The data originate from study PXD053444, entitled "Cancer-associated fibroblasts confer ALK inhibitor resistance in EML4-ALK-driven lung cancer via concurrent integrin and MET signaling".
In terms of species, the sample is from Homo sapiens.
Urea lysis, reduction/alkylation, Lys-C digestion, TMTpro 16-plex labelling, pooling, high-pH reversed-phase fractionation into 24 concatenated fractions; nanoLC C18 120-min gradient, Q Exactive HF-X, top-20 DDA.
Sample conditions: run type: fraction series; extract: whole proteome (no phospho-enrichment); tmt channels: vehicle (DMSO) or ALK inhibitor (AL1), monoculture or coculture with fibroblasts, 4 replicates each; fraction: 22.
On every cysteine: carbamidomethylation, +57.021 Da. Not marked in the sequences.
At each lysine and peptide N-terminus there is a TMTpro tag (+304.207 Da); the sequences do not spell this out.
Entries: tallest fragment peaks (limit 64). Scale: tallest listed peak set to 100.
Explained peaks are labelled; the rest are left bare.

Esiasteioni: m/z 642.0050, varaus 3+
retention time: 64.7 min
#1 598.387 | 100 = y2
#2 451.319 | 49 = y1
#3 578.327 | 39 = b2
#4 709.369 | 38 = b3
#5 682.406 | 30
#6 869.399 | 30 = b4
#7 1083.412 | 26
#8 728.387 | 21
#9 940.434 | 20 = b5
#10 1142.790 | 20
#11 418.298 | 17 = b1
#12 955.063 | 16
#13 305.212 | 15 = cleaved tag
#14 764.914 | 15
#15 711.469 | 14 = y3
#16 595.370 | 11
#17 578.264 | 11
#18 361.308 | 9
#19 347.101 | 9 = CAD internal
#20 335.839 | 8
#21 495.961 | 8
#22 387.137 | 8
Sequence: LCMCADGTLFK
Conf.: 99%
Elemental formula: C71[13C]14H140N16[15N]4O23S3
Matched intensity: 64%
Taxon: Homo sapiens